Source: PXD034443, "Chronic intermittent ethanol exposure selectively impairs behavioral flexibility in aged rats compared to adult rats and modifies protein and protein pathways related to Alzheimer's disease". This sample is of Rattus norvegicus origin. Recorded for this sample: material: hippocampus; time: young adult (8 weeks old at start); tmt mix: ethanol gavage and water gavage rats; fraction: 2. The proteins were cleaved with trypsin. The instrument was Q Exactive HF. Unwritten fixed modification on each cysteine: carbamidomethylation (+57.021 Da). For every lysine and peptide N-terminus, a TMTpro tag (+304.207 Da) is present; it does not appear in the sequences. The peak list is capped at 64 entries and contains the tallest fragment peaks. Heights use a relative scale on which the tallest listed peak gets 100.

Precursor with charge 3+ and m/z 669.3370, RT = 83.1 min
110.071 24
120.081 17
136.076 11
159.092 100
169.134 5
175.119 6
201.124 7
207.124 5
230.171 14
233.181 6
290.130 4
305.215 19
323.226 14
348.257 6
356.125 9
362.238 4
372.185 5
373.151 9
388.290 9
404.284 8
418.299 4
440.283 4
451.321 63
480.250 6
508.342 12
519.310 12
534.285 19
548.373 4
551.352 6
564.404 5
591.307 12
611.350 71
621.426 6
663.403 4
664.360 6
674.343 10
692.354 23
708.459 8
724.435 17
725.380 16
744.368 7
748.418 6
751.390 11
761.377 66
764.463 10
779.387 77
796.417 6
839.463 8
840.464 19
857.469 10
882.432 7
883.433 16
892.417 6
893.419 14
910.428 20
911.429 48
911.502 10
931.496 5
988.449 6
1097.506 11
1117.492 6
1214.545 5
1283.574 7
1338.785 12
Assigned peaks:
y1 451.321
y2 611.350
y3 724.435
y4 839.463
b1 362.238
b3 534.285
b4 591.307
b5 692.354
b6 779.387
b7 910.428
b5-18 674.343
b6-18 761.377
b7-18 892.417
a5 664.360
a6 751.390
a7 882.432
internal WAD 373.151
immonium W 159.092
cleaved tag 305.215
Shortlist:
1. GGDGTSMWADLCK | almost certain
Mods: only the fixed ones
Chemical formula: C73[13C]14H138N18[15N]4O27S2
Intensity explained: 56%
Cleavages seen: 10 of 12
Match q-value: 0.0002